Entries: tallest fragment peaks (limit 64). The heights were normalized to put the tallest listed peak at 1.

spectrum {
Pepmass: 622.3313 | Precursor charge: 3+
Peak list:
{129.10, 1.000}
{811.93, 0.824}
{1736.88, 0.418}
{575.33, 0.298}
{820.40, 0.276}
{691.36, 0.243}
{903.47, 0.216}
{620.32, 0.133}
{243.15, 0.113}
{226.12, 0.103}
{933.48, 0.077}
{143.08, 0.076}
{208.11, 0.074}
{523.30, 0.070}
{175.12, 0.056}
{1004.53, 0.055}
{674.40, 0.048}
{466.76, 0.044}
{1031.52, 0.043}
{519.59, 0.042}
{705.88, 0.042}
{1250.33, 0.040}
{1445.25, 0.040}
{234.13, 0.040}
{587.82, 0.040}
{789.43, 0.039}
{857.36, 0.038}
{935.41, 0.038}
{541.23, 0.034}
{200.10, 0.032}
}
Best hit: KNPDRIHALEAALC(+57.02)TR, 99%
Modified residues: carbamidomethylation on C14
Chemical formula: C78H133N27O24S
Calculated mass: 1863.9737 Da
Error: -0.9 ppm
Explained intensity: 56%
Backbone bonds with an ion: 9 of 15
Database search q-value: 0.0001
What each peak is: 811.93 y14++, 1736.88 y15, 820.40 y7, 691.36 y6, 620.32 y5, 243.15 b2, 226.12 b2-NH3, 933.48 y8, 143.08 AA internal, 523.30 b9++, 175.12 y1, 1004.53 y9, 466.76 b8++, 705.88 y12++, 587.82 b10++

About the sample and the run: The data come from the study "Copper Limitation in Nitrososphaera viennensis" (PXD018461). Sample: Nitrososphaera viennensis EN76. The digest was prepared with trypsin. Instrument: Q Exactive Plus. The peak lists were processed by MaxQuant, which moves fragments of known charge to their 1+ m/z.